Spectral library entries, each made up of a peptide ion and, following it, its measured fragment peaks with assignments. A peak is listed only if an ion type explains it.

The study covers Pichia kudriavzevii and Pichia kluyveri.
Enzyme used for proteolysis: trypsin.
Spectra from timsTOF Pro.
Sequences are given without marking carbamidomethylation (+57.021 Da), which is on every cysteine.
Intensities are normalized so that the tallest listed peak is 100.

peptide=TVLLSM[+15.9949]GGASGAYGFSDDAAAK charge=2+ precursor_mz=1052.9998
* 218.152=22 (y2)
* 360.224=20 (y4)
* 661.362=100 (b6)
* 677.313=40 (y7)
* 796.341=35 (y17++)
* 828.419=21 (b9-H2O)
* 846.443=53 (b9)
* 881.408=59 (y9)
* 896.397=41 (y19++)
* 915.468=23 (b10-H2O)
* 952.948=41 (y20++)
* 1043.527=20 (b12-H2O)
* 1044.000=26 (p-H2O++)
* 1061.523=17 (b12)
* 1172.514=20 (y12)
* 1224.609=37 (b13)
Confidence: very strong, 99%

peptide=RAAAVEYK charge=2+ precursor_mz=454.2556
* 292.164=1 (y2-H2O)
* 310.177=16 (y2)
* 342.224=4 (a4)
* 353.193=2 (b4-NH3)
* 370.221=10 (b4)
* 421.209=4 (y3-H2O)
* 439.221=3 (y3)
* 441.295=18 (a5)
* 445.250=2 (p-H2O++)
* 445.747=2 (p-NH3++)
* 452.264=4 (b5-NH3)
* 469.290=27 (b5)
* 538.290=1 (y4)
* 570.338=34 (a6)
* 581.305=7 (b6-NH3)
* 598.332=100 (b6)
* 680.363=1 (y6)
* 733.401=25 (a7)
* 744.371=2 (b7-NH3)
* 751.399=3 (y7)
* 761.397=26 (b7)
Confidence: very strong, 99%

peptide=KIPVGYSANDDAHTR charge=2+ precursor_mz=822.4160
* 242.186=3 (b2)
* 484.268=4 (y4)
* 599.287=4 (y5)
* 653.297=6 (y12++)
* 692.822=8 (y13-H2O++)
* 693.308=4 (y13-NH3++)
* 701.827=100 (y13++)
* 758.355=6 (y14++)
* 828.365=5 (y7)
* 986.414=5 (y9)
* 1368.666=4 (b13)
* 1402.639=9 (y13)
Confidence: very strong, 99%

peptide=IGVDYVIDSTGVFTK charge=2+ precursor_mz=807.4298
* 378.170=21 (int. VDY)
* 385.207=33 (b4)
* 395.233=14 (y3)
* 435.188=16 (int. GVDY)
* 548.272=52 (b5)
* 619.348=27 (a6)
* 647.340=54 (b6)
* 739.399=47 (y7)
* 760.432=26 (b7)
* 798.915=16 (p-NH3++)
* 854.431=100 (y8)
* 967.512=89 (y9)
* 1066.581=75 (y10)
* 1229.647=13 (y11)
* 1344.684=32 (y12)
Confidence: very strong, 99%

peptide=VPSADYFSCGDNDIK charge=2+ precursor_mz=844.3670
* 260.196=7 (y2)
* 337.187=3 (b4-H2O)
* 355.197=5 (b4)
* 371.156=8 (int. PSAD)
* 452.215=5 (b5-H2O)
* 470.225=27 (b5)
* 489.266=13 (y4)
* 605.294=7 (a6)
* 633.286=28 (b6)
* 661.315=12 (y6)
* 681.284=3 (int. PSADYF)
* 737.298=3 (y13-H2O++)
* 746.308=7 (y13++)
* 752.365=6 (a7)
* 762.350=3 (b7-H2O)
* 780.356=37 (b7)
* 785.831=8 (y14-H2O++)
* 794.834=100 (y14++)
* 821.347=15 (y7)
* 835.363=23 (p-H2O++)
* 849.389=3 (b8-H2O)
* 867.395=3 (b8)
* 908.380=52 (y8)
* 1027.407=3 (b9)
* 1055.447=33 (y9)
* 1218.514=14 (y10)
* 1333.536=15 (y11)
* 1491.611=6 (y13)
Confidence: very strong, 99%